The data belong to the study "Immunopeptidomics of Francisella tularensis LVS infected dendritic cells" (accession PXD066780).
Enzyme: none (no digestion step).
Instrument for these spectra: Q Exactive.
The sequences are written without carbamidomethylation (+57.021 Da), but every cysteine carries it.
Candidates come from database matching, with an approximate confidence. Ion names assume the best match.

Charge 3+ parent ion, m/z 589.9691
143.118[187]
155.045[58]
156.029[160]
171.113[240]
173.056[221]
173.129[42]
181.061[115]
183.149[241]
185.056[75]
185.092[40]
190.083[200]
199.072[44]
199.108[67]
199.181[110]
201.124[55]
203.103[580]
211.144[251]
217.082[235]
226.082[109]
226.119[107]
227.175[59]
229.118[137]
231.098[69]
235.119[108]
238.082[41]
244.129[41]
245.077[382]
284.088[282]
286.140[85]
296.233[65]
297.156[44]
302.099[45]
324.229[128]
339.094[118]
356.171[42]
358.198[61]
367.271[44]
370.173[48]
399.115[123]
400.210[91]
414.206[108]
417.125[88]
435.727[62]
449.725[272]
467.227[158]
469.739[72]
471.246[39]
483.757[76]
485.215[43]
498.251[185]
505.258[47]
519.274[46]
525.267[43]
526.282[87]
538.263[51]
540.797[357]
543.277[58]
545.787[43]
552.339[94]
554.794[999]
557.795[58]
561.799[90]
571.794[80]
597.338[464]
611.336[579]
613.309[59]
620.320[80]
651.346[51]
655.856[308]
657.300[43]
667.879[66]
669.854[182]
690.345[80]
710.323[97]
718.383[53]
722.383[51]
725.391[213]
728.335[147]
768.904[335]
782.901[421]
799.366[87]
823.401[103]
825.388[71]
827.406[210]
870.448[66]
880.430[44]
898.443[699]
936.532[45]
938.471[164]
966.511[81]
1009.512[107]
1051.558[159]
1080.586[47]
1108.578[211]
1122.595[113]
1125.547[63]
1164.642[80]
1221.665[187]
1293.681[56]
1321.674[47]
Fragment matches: 190.083 -> y2; 613.309 -> y11(2+); 171.113 -> b2; 286.140 -> b3; 543.277 -> b5; 690.345 -> b6; 827.406 -> b7; 414.206 -> b7(2+); 898.443 -> b8; 449.725 -> b8(2+); 498.251 -> b9(2+); 1108.578 -> b10; 554.794 -> b10(2+); 1221.665 -> b11; 611.336 -> b11(2+); 667.879 -> b12(2+); 725.391 -> b13(2+); 173.056 -> y2-17; 302.099 -> y3-17; 417.125 -> y4-17; 199.108 -> b4-17(2+); 525.267 -> b5-18; 880.430 -> b8-18; 545.787 -> b10-18(2+); 143.118 -> a2; 870.448 -> a8; 1080.586 -> a10; 324.229 -> int PLI; 356.171 -> int FHA; 471.246 -> int IIDE; 485.215 -> int EFHA; 552.339 -> int PLIID
Peptide call: VADKEFHAPLIIDENG
Confidence: 99%
Modified residues: none; Molecular formula: C79H122N20O26; Source protein: UDP-N-acetylhexosamine pyrophosphorylase (Uap1, Q91YN5); Species: Mus musculus; Measured neutral mass: 1766.885 Da